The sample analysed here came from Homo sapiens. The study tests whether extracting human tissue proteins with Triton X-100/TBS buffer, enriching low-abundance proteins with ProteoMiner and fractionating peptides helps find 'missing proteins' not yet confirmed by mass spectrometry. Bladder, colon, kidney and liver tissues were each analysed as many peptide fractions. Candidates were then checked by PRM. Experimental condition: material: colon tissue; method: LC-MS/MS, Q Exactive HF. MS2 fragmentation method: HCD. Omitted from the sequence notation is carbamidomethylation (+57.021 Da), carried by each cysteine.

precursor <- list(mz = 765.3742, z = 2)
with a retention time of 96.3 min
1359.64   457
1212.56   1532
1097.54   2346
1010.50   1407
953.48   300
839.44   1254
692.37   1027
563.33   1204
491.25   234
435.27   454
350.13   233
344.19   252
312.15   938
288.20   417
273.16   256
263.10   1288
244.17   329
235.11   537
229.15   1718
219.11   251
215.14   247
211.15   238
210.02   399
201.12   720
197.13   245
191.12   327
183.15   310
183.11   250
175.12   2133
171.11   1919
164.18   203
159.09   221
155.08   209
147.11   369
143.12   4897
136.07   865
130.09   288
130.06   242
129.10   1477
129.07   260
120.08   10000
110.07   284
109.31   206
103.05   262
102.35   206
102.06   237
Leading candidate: GIFDSGNFEQFLR [confident, 99%]
Modifications: none
Molecular formula: C70H100N18O21
Theoretical neutral mass: 1528.7310 Da
Precursor error: +1.8 ppm
Matched intensity: 73%
Backbone bonds with an ion: 11 of 12
Species: Homo sapiens
Assignments: immonium E at 102.06 | immonium F at 120.08 | a2 at 143.12 | b2 at 171.11 | y1 at 175.12 | int. FD-CO at 235.11 | int. FD at 263.10 | y2 at 288.20 | int. FDS at 350.13 | y3 at 435.27 | y4 at 563.33 | y5 at 692.37 | y6 at 839.44 | y7 at 953.48 | y8 at 1010.50 | y9 at 1097.54 | y10 at 1212.56 | y11 at 1359.64